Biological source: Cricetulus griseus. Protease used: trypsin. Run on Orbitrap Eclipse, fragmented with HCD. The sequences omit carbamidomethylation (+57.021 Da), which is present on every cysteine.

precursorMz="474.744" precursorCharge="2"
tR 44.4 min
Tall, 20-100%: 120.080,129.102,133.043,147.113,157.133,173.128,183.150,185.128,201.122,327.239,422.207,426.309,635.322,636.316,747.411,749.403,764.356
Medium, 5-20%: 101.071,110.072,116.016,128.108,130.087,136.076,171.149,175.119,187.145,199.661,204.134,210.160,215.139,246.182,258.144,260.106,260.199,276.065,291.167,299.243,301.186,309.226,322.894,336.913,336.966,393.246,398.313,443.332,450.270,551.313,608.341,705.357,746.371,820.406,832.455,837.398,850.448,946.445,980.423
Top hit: ALENVMSGK [99%]
Modified residues: none
Formula: C39H69N11O14S
Calculated mass: 947.4746 Da
Intensity explained: 35%
Backbone bonds with an ion: 6 of 8
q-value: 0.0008
Protein match: NADH dehydrogenase [ubiquinone] 1 alpha subcomplex subunit 2 (Ndufa2, G3I592)
Protein positions: 90-98
Taxon: Cricetulus griseus
Residues whose order the peaks leave open: A1-L2, N4-V5
Ion assignments: y1 = 147.113 | y2 = 204.134 | y3 = 291.167 | y4 = 422.207 | y6 = 635.322 | y7 = 764.356 | b2 = 185.128 | y1-H2O = 129.102 | y1-NH3 = 130.087 | a2 = 157.133
Probably co-isolated: KVVVCDNGTGFVK [z=3] - y2 = 246.182 | b3 = 327.239 | b4 = 426.309 | y4 = 450.270 | y6 = 608.341